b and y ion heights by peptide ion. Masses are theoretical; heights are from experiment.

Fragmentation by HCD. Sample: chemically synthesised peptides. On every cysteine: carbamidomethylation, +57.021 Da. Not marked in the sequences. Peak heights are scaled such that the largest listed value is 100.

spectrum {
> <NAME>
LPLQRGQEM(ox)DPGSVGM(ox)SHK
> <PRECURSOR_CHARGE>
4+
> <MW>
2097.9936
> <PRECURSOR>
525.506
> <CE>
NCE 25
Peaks
    147.113/9 <y1>
    211.144/17 <b2>
    288.134/11 <y5^2>
    337.668/13 <y6^2>
    381.184/11 <y7^2>
    458.221/68 <y9^2>
    461.759/3 <b8^2>
    518.239/7 <y4>
    549.912/5 <y15^3>
    575.261/62 <y5>
    592.598/13 <y16^3>
    592.790/57 <b10^2>
    630.293/62 <y17^3>
    641.316/12 <b11^2>
    662.644/100 <y18^3>
    669.827/18 <b12^2>
    674.329/20 <y6>
    713.343/25 <b13^2>
    761.361/10 <y7>
    818.383/3 <y8>
    915.435/7 <y9>
}

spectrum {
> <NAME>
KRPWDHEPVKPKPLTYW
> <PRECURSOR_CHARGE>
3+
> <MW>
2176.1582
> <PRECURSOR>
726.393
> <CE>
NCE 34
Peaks
    205.097/55 <y1>
    285.203/22 <b2>
    342.185/2 <b5^2>
    368.160/37 <y2>
    410.714/70 <b6^2>
    469.208/2 <y3>
    475.236/100 <b7^2>
    516.797/2 <y8^2>
    523.762/26 <b8^2>
    568.335/5 <b4>
    573.296/13 <b9^2>
    614.858/6 <y10^2>
    637.344/9 <b10^2>
    679.345/24 <y5>
    683.362/72 <b5>
    685.870/4 <b11^2>
    749.917/5 <b12^2>
    807.440/3 <y6>
    820.421/24 <b6>
    854.986/5 <b14^2>
    904.493/23 <y7>
    905.510/16 <b15^2>
    949.464/47 <b7>
    987.041/4 <b16^2>
    1032.588/11 <y8>
    1145.585/8 <b9>
    1228.709/14 <y10>
    1273.680/11 <b10>
}

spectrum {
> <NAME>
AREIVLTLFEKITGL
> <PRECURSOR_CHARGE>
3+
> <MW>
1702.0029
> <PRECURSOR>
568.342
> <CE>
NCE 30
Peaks
    132.102/38 <y1>
    189.123/35 <y2>
    290.171/12 <y3>
    357.188/3 <b3>
    392.240/9 <b7^2>
    403.255/4 <y4>
    404.234/14 <y7^2>
    460.776/6 <y8^2>
    470.272/17 <b4>
    531.350/34 <y5>
    567.842/52 <y10^2>
    569.341/66 <b5>
    660.393/52 <y6>
    682.425/59 <b6>
    707.427/10 <b12^2>
    757.951/9 <b13^2>
    783.472/71 <b7>
    786.461/4 <b14^2>
    807.461/100 <y7>
    896.556/45 <b8>
    920.545/24 <y8>
    1021.593/20 <y9>
    1043.625/6 <b9>
    1172.667/7 <b10>
}

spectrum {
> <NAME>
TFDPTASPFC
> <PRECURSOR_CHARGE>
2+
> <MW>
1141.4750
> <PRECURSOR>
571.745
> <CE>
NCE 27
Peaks
    179.048/91 <y1>
    326.117/20 <y2>
    364.150/18 <b3>
    423.170/100 <y3>
    510.202/53 <y4>
    633.288/25 <b6>
    720.320/36 <b7>
}

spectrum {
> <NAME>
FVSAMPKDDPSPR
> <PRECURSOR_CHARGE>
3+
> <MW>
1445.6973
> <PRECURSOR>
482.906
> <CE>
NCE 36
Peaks
    175.119/6 <y1>
    247.144/5 <b2>
    272.172/4 <y2>
    334.176/1 <b3>
    359.204/3 <y3>
    407.706/5 <y7^2>
    456.257/100 <y4>
    521.753/2 <y9^2>
    571.283/6 <y5>
    600.788/3 <y11^2>
    686.310/10 <y6>
    814.405/7 <y7>
    911.458/29 <y8>
    1042.499/1 <y9>
}

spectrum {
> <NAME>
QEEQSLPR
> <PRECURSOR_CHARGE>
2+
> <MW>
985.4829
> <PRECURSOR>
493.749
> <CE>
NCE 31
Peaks
    175.119/13 <y1>
    258.108/15 <b2>
    272.172/100 <y2>
    300.677/2 <y5^2>
    365.198/1 <y6^2>
    385.256/23 <y3>
    387.151/9 <b3>
    472.288/81 <y4>
    600.346/41 <y5>
    729.389/63 <y6>
    812.378/1 <b7>
    858.432/14 <y7>
}

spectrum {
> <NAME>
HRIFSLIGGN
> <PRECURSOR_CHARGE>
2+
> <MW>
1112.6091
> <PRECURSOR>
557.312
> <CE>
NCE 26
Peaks
    133.061/59 <y1>
    190.082/21 <y2>
    247.104/47 <y3>
    294.167/8 <b2>
    321.180/4 <b5^2>
    360.188/23 <y4>
    377.722/39 <b6^2>
    407.251/5 <b3>
    434.264/50 <b7^2>
    462.774/43 <b8^2>
    473.272/4 <y5>
    491.285/39 <b9^2>
    554.320/16 <b4>
    560.304/6 <y6>
    641.352/9 <b5>
    707.372/1 <y7>
    754.436/89 <b6>
    820.456/3 <y8>
    867.520/100 <b7>
    924.541/31 <b8>
    976.557/4 <y9>
    981.563/37 <b9>
}

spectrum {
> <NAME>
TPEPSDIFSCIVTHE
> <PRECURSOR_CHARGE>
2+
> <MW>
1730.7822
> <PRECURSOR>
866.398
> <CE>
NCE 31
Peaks
    148.060/21 <y1>
    199.108/92 <b2>
    285.119/81 <y2>
    328.150/74 <b3>
    386.167/48 <y3>
    485.235/31 <y4>
    627.262/15 <b6>
    702.827/89 <y12^2>
    740.346/17 <b7>
    758.350/15 <y6>
    815.875/29 <y14^2>
    845.382/49 <y7>
    992.451/58 <y8>
    1105.535/13 <y9>
    1307.594/24 <y11>
    1404.646/100 <y12>
    1533.689/11 <y13>
}

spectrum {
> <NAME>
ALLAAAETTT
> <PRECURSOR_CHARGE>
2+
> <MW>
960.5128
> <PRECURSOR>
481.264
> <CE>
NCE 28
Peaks
    120.066/86 <y1>
    185.128/100 <b2>
    221.113/37 <y2>
    298.213/43 <b3>
    322.161/10 <y3>
    369.250/19 <b4>
    440.287/22 <b5>
    451.203/5 <y4>
    511.324/15 <b6>
    522.241/3 <y5>
    664.315/3 <y7>
    777.399/6 <y8>
    842.462/4 <b9>
}

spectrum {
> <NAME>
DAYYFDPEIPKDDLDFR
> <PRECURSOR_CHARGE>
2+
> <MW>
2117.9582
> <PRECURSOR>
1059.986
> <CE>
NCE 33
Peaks
    175.119/8 <y1>
    187.071/8 <b2>
    322.187/100 <y2>
    350.135/66 <b3>
    437.214/3 <y3>
    503.254/6 <y8^2>
    513.198/13 <b4>
    550.298/20 <y4>
    559.796/2 <y9^2>
    660.266/3 <b5>
    665.325/22 <y5>
    672.843/18 <y11^2>
    730.357/1 <y12^2>
    775.293/1 <b6>
    780.352/7 <y6>
    885.423/1 <y14^2>
    908.447/5 <y7>
    966.954/1 <y15^2>
    1001.389/2 <b8>
    1005.500/95 <y8>
    1114.473/1 <b9>
    1118.584/14 <y9>
    1247.627/5 <y10>
    1344.679/85 <y11>
    1459.706/7 <y12>
    1606.775/8 <y13>
    1769.838/2 <y14>
    1797.785/1 <b15>
}

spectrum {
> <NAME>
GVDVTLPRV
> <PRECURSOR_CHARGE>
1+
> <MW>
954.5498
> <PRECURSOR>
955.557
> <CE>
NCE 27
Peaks
    371.193/2 <b4>
    371.240/11 <y3>
    472.240/4 <b5>
    484.324/3 <y4>
    585.372/6 <y5>
    684.440/100 <y6>
    838.478/9 <b8>
}

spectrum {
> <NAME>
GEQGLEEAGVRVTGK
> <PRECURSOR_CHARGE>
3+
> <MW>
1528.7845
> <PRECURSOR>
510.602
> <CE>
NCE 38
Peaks
    147.113/30 <y1>
    187.071/69 <b2>
    204.134/35 <y2>
    280.679/1 <y5^2>
    305.182/26 <y3>
    315.130/7 <b3>
    330.214/1 <y6^2>
    358.724/16 <y7^2>
    372.151/4 <b4>
    394.243/40 <y8^2>
    404.250/11 <y4>
    458.764/26 <y9^2>
    523.285/30 <y10^2>
    560.352/26 <y5>
    579.828/8 <y11^2>
    608.338/14 <y12^2>
    716.441/94 <y7>
    787.478/100 <y8>
    916.521/65 <y9>
    1045.564/38 <y10>
    1158.648/5 <y11>
    1215.669/4 <y12>
}

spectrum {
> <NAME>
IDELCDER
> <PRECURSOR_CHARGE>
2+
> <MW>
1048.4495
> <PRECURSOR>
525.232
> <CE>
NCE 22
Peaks
    175.119/6 <y1>
    229.118/100 <b2>
    290.113/4 <y4^2>
    304.162/29 <y2>
    346.655/2 <y5^2>
    358.161/64 <b3>
    411.177/15 <y6^2>
    419.188/23 <y3>
    468.690/7 <y7^2>
    471.245/23 <b4>
    579.219/96 <y4>
    631.276/4 <b5>
    692.303/56 <y5>
    746.303/9 <b6>
    821.346/97 <y6>
    875.345/1 <b7>
    936.373/80 <y7>
}

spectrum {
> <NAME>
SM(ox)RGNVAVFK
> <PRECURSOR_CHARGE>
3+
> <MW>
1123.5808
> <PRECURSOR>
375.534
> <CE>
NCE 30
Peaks
    147.113/58 <y1>
    196.092/2 <b3^2>
    197.128/1 <y3^2>
    224.602/1 <b4^2>
    281.624/10 <b5^2>
    294.181/100 <y2>
    331.158/4 <b6^2>
    391.176/2 <b3>
    393.250/33 <y3>
    445.764/8 <y8^2>
    448.197/10 <b4>
    464.287/52 <y4>
    519.282/1 <y9^2>
    562.240/56 <b5>
    563.355/7 <y5>
    661.309/16 <b6>
    732.346/6 <b7>
}